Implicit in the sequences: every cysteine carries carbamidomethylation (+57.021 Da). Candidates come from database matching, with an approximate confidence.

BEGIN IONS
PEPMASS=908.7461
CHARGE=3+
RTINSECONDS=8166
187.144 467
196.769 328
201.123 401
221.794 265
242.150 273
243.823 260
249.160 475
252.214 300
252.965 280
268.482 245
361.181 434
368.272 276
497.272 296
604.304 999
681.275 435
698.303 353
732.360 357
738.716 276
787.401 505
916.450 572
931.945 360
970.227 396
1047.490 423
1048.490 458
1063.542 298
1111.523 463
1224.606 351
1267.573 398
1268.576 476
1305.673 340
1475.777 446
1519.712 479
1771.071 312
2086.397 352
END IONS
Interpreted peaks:
y3	361.18
y8	787.40
y9	916.45
y10	1047.49
y12	1267.57
a2	249.16
y10 13C	1048.49
y12 13C	1268.58
Likeliest peptide: LYFAGTETATEWSGYMEGAVQAGER
Match confidence: weak
Precursor neutral mass: 2723.216 Da

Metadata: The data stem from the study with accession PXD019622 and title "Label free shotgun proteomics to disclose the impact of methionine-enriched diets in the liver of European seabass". Sample species: Dicentrarchus labrax. The sample: material: liver; time: 85 days of feeding. Digestion: trypsin. The data come from Q Exactive.